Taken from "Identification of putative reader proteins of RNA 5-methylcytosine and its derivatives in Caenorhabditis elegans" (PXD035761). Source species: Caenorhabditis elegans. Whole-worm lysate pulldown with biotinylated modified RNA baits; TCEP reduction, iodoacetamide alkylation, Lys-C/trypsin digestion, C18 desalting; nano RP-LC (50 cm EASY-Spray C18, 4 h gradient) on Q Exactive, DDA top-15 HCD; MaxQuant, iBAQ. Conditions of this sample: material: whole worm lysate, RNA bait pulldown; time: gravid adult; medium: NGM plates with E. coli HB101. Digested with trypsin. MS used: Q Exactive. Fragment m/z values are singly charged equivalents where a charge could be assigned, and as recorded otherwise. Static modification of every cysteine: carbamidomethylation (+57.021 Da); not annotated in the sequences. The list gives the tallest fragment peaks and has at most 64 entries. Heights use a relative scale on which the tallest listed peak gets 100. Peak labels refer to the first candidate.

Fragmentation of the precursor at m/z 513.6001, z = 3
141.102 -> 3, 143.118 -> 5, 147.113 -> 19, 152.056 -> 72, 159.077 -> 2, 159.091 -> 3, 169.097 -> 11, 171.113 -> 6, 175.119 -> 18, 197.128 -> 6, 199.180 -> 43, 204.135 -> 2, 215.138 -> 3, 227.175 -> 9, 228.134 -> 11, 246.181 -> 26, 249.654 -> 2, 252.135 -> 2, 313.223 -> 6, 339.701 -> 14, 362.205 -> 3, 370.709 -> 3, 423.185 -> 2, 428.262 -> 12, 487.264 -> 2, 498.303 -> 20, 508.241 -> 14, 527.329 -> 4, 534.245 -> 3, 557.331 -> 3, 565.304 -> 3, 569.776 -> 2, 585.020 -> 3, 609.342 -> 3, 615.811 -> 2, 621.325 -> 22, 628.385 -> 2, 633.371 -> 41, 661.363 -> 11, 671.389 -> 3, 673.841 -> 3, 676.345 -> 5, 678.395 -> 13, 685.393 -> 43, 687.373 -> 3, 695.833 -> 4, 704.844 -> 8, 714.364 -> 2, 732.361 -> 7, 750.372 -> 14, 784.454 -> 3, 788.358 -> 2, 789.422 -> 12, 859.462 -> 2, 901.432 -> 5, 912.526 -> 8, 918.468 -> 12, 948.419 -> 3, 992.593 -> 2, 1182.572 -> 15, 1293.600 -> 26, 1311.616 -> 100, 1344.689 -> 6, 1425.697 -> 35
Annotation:
199.180,a2
633.371,a5
1425.697,y11
1293.600,b10
246.181,y2
621.325,y5
498.303,b4
147.113,y1
508.241,y4
750.372,y6
918.468,b7
789.422,b6
661.363,b5
227.175,b2
704.844,y11-NH3++
732.361,y6-H2O
901.432,b7-NH3
557.331,y5-CH4SO
249.654,b4++
Top candidate: LLRDYQELM(ox)N(deam)VK (prob. 0.99)
Monoisotopic mass: 1537.7810 Da; Matched intensity: 44%; Cleavages seen: 9 of 11; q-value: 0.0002; Source protein: Keratin, type II cytoskeletal 2 epidermal (KRT2, P35908); Residues: 459-470; Species: Homo sapiens